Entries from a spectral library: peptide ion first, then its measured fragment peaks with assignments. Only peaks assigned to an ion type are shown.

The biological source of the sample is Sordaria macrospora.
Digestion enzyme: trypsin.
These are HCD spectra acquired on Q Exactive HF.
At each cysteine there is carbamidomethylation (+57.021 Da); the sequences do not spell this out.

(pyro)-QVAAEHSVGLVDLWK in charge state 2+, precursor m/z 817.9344
-----
Mz:129.102; RelativeIntensity:24; ann:y1-H2O
Mz:130.087; RelativeIntensity:34; ann:y1-NH3
Mz:147.113; RelativeIntensity:43; ann:y1
Mz:159.092; RelativeIntensity:100; ann:W immonium
Mz:215.103; RelativeIntensity:8; ann:int(VD)
Mz:225.098; RelativeIntensity:12; ann:int(HS)
Mz:267.110; RelativeIntensity:7; ann:int(EH)
Mz:282.145; RelativeIntensity:38; ann:b3
Mz:316.166; RelativeIntensity:10; ann:y2-NH3
Mz:333.193; RelativeIntensity:64; ann:y2
Mz:353.181; RelativeIntensity:10; ann:b4
Mz:446.278; RelativeIntensity:25; ann:y3
Mz:561.306; RelativeIntensity:14; ann:y4
Mz:591.290; RelativeIntensity:10; ann:a6
Mz:619.286; RelativeIntensity:31; ann:b6
Mz:660.363; RelativeIntensity:8; ann:y5
Mz:688.306; RelativeIntensity:11; ann:b7-H2O
Mz:706.320; RelativeIntensity:31; ann:b7
Mz:787.369; RelativeIntensity:16; ann:b8-H2O
Mz:805.383; RelativeIntensity:12; ann:b8
Mz:830.478; RelativeIntensity:29; ann:y7
Mz:862.400; RelativeIntensity:33; ann:b9
Mz:929.535; RelativeIntensity:9; ann:y8
Mz:975.488; RelativeIntensity:30; ann:b10
Mz:1016.578; RelativeIntensity:36; ann:y9
Mz:1074.537; RelativeIntensity:8; ann:b11
Mz:1189.586; RelativeIntensity:53; ann:b12
Mz:1302.667; RelativeIntensity:9; ann:b13
-----
Conf.: secure, 99%

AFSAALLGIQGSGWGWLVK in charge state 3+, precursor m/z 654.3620
-----
Mz:143.119; RelativeIntensity:14; ann:int(LG-CO)
Mz:147.113; RelativeIntensity:27; ann:y1
Mz:159.077; RelativeIntensity:33; ann:int(SA)
Mz:159.092; RelativeIntensity:39; ann:W immonium
Mz:171.113; RelativeIntensity:8; ann:int(LG)
Mz:185.130; RelativeIntensity:9; ann:int(AL)
Mz:191.118; RelativeIntensity:100; ann:a2
Mz:199.181; RelativeIntensity:13; ann:int(LL-CO)
Mz:212.103; RelativeIntensity:7; ann:int(SAA-H2O)
Mz:219.114; RelativeIntensity:26; ann:b2
Mz:227.176; RelativeIntensity:7; ann:int(LL)
Mz:230.113; RelativeIntensity:49; ann:int(SAA)
Mz:242.152; RelativeIntensity:12; ann:int(IQ)
Mz:244.109; RelativeIntensity:25; ann:int(GW)
Mz:246.182; RelativeIntensity:34; ann:y2
Mz:256.164; RelativeIntensity:8; ann:int(AAL)
Mz:288.136; RelativeIntensity:30; ann:b3-H2O
Mz:357.193; RelativeIntensity:15; ann:int(GWL)
Mz:359.172; RelativeIntensity:24; ann:b4-H2O
Mz:359.266; RelativeIntensity:25; ann:y3
Mz:388.163; RelativeIntensity:6; ann:int(GSGW)
Mz:448.219; RelativeIntensity:15; ann:b5
Mz:545.342; RelativeIntensity:10; ann:y4
Mz:602.366; RelativeIntensity:43; ann:y5
Mz:713.405; RelativeIntensity:12; ann:b8-H2O
Mz:845.468; RelativeIntensity:30; ann:y7
Mz:932.496; RelativeIntensity:13; ann:y8
Mz:989.521; RelativeIntensity:88; ann:y9
Mz:1100.549; RelativeIntensity:39; ann:y10-NH3
Mz:1117.578; RelativeIntensity:12; ann:y10
Mz:1287.683; RelativeIntensity:14; ann:y12
-----
Conf.: secure, 99%

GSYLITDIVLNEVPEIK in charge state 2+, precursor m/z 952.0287
-----
Mz:136.076; RelativeIntensity:88; ann:Y immonium
Mz:147.113; RelativeIntensity:7; ann:y1
Mz:227.103; RelativeIntensity:18; ann:int(PE)
Mz:260.197; RelativeIntensity:31; ann:y2
Mz:290.113; RelativeIntensity:53; ann:b3-H2O
Mz:308.125; RelativeIntensity:48; ann:b3
Mz:340.187; RelativeIntensity:17; ann:int(PEI)
Mz:393.211; RelativeIntensity:5; ann:a4
Mz:421.209; RelativeIntensity:32; ann:b4
Mz:456.246; RelativeIntensity:8; ann:int(VLNE)
Mz:486.294; RelativeIntensity:100; ann:y4
Mz:534.293; RelativeIntensity:6; ann:b5
Mz:585.360; RelativeIntensity:8; ann:y5
Mz:828.441; RelativeIntensity:6; ann:y7
Mz:941.521; RelativeIntensity:22; ann:y8
Mz:1040.601; RelativeIntensity:8; ann:y9
Mz:1153.666; RelativeIntensity:5; ann:y10
Mz:1268.713; RelativeIntensity:5; ann:y11
Mz:1369.749; RelativeIntensity:26; ann:y12
Mz:1482.823; RelativeIntensity:8; ann:y13
-----
Conf.: secure, 99%

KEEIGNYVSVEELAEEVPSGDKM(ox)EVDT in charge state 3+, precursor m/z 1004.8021
-----
Mz:217.082; RelativeIntensity:11; ann:y2-H2O
Mz:235.093; RelativeIntensity:9; ann:y2
Mz:259.093; RelativeIntensity:44; ann:int(EE)
Mz:316.149; RelativeIntensity:6; ann:y3-H2O
Mz:357.141; RelativeIntensity:12; ann:int(PSGD)
Mz:443.210; RelativeIntensity:6; ann:int(EELA)
Mz:445.191; RelativeIntensity:9; ann:y4-H2O
Mz:485.236; RelativeIntensity:26; ann:int(PSGDK)
Mz:500.266; RelativeIntensity:7; ann:b4
Mz:671.328; RelativeIntensity:6; ann:b6
Mz:834.401; RelativeIntensity:8; ann:b7
Mz:933.455; RelativeIntensity:35; ann:b8
Mz:1020.497; RelativeIntensity:11; ann:b9
Mz:1030.471; RelativeIntensity:32; ann:y10-CH4SO
Mz:1076.455; RelativeIntensity:9; ann:y10-H2O
Mz:1094.471; RelativeIntensity:100; ann:y10
Mz:1119.556; RelativeIntensity:12; ann:b10
Mz:1193.546; RelativeIntensity:7; ann:y11
Mz:1248.618; RelativeIntensity:7; ann:b11
Mz:1377.638; RelativeIntensity:37; ann:b12
Mz:1490.710; RelativeIntensity:12; ann:b13
Mz:1561.766; RelativeIntensity:10; ann:b14
Mz:1918.923; RelativeIntensity:10; ann:b17
-----
Conf.: secure, 99%